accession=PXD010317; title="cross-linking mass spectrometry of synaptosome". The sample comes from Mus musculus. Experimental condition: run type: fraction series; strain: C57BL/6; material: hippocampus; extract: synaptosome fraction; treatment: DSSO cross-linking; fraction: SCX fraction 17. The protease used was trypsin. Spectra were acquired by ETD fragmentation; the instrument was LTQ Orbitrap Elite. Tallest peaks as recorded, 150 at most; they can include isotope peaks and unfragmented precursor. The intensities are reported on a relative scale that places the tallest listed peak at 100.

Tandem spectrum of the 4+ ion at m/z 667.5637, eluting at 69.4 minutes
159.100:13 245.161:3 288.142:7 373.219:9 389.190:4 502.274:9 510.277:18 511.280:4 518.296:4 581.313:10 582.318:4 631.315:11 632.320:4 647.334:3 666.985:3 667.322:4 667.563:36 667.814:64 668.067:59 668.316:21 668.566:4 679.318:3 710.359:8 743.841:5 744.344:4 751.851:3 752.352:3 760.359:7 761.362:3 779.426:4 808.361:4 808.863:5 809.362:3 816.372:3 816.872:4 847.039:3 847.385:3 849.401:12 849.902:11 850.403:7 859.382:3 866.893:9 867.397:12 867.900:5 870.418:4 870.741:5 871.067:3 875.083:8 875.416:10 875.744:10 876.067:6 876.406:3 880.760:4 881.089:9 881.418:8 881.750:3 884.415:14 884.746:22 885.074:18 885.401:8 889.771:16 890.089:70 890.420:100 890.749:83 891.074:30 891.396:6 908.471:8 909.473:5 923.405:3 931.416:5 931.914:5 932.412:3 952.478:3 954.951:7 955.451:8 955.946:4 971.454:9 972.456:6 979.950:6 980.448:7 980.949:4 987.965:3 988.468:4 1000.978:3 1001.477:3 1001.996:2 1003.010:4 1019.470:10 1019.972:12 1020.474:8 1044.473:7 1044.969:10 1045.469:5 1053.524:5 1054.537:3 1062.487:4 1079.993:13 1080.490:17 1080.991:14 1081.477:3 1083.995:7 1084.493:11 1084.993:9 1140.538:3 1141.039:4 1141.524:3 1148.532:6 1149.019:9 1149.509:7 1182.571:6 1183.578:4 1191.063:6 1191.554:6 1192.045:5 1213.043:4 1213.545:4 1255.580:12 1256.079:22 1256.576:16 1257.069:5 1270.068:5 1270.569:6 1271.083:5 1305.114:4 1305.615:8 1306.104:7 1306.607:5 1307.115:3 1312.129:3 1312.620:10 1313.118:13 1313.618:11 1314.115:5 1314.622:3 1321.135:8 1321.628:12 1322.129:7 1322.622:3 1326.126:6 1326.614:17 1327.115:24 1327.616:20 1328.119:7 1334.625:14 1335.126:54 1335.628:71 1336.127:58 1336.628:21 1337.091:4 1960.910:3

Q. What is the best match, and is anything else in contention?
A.
1. LNQHAELETEEEEKNPEELTER (0.99)

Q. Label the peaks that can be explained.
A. 159.100 is z1+ | 245.161 is c2+ | 288.142 is z2+ | 373.219 is c3+ | 389.190 is z3+ | 502.274 is z4+ | 510.277 is c4+ | 511.280 is c4+ iso1 | 518.296 is y4+ | 581.313 is c5+ | 582.318 is c5+ iso1 | 631.315 is z5+ | 632.320 is z5+H+ | 647.334 is y5+ | 667.563 is prec++++ | 667.814 is prec++++ iso1 | 668.067 is prec++++ iso2 | 668.316 is prec++++ iso3 | 679.318 is z11++ | 710.359 is c6+ | 743.841 is z12++ | 744.344 is z12++ iso1 | 760.359 is z6+ | 761.362 is z6+H+ | 808.361 is z13++ | 808.863 is z13++ iso1 | 809.362 is z13++ iso2 | 849.401 is c14++ | 849.902 is c14++ iso1 | 850.403 is c14++ iso2 | 923.405 is z15++ | 952.478 is c8+ | 954.951 is c16++ | 955.451 is c16++ iso1 | 955.946 is c16++ iso2 | 971.454 is z8+ | 972.456 is z8+H+ | 979.950 is z16++ | 980.448 is z16++ iso1 | 980.949 is z16++ iso2 | 1019.470 is c17++ | 1019.972 is c17++ iso1 | 1020.474 is c17++ iso2 | 1044.473 is z17++ | 1044.969 is z17++ iso1 | 1045.469 is z17++ iso2 | 1053.524 is c9+ | 1079.993 is z18++ | 1080.490 is z18++ iso1 | 1080.991 is z18++ iso2 | 1083.995 is c18++ | 1084.493 is c18++ iso1 | 1084.993 is c18++ iso2 | 1140.538 is c19++ | 1141.039 is c19++ iso1 | 1148.532 is z19++ | 1182.571 is c10+ | 1183.578 is c10+ iso1 | 1191.063 is c20++ | 1255.580 is c21++ | 1256.079 is c21++ iso1 | 1256.576 is c21++ iso2 | 1257.069 is c21++ iso3